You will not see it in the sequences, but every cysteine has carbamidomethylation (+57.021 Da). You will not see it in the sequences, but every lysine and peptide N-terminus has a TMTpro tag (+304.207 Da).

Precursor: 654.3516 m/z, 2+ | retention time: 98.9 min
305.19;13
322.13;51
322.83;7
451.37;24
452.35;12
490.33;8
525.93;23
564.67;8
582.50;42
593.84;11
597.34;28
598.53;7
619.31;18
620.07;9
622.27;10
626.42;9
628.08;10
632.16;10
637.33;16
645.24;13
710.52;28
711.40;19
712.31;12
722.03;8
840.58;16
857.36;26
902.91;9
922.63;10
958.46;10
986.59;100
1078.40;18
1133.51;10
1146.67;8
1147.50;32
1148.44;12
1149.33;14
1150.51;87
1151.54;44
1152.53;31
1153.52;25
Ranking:
  YELFEFR	high, 98%
Modifications: only the fixed ones; Molecular formula: C57[13C]7H91N11[15N]2O16; Theoretical neutral mass: 1306.6882 Da; Mass error: +0.3 ppm; Matched intensity: 36%; Backbone bonds with an ion: 6 of 6; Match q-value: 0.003; Measured neutral mass: 1306.689 Da; Peptide ends: one end was not made by the enzyme; Order taken from the database: none
Labelled peaks:
322.13	y2
451.37	y3
840.58	y6
597.34	b2
710.52	b3
857.36	b4
986.59	b5
1133.51	b6
305.19	y2-NH3
645.24	parent-H2O++

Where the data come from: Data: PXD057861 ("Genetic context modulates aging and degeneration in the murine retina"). Taxon: Mus musculus. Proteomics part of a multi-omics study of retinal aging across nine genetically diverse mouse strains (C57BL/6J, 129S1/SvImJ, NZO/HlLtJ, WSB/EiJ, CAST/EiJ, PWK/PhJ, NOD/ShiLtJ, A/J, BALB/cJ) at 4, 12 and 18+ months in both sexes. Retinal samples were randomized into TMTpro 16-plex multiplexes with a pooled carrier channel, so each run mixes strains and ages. Experimental condition: material: retina; mixed conditions: nine mouse strains at 4, 12 and 18 months, both sexes, plus pooled carrier channel. enzyme=trypsin. For these measurements the instrument was Orbitrap Eclipse and fragmentation was done by CID. MS2 resolution: low (0.5 m/z tolerance).